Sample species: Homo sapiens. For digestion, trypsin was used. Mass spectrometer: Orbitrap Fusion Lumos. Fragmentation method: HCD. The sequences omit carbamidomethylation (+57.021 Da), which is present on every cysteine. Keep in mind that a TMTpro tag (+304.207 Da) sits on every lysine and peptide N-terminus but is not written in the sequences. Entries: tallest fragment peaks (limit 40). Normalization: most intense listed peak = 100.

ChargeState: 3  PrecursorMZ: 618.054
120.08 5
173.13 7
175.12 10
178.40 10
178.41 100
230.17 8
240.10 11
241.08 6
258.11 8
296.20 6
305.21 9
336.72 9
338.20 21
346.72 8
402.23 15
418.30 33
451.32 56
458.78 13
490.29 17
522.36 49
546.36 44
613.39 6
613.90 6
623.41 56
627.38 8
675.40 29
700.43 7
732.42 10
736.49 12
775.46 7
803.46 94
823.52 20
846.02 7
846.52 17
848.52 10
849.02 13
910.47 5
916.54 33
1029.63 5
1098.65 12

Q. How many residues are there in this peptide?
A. The peptide is 11 residues long.

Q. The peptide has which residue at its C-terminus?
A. Lysine, i.e. K.

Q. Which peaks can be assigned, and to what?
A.
* 451.32 = y1
* 522.36 = y2
* 623.41 = y3
* 736.49 = y4
* 823.52 = y5
* 418.30 = b1
* 546.36 = b2
* 675.40 = b3
* 803.46 = b4
* 916.54 = b5
* 1029.63 = b6
* 1098.65 = b7-H2O
* 775.46 = a4
* 240.10 = int(QE-H2O)
* 258.11 = int(QE)
* 305.21 = cleaved tag

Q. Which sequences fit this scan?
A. LQEQILSLTAK 99%

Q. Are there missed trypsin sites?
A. None were missed.

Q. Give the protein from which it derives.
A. Protein AF-17 (MLLT6, P55198), residues 736 to 746.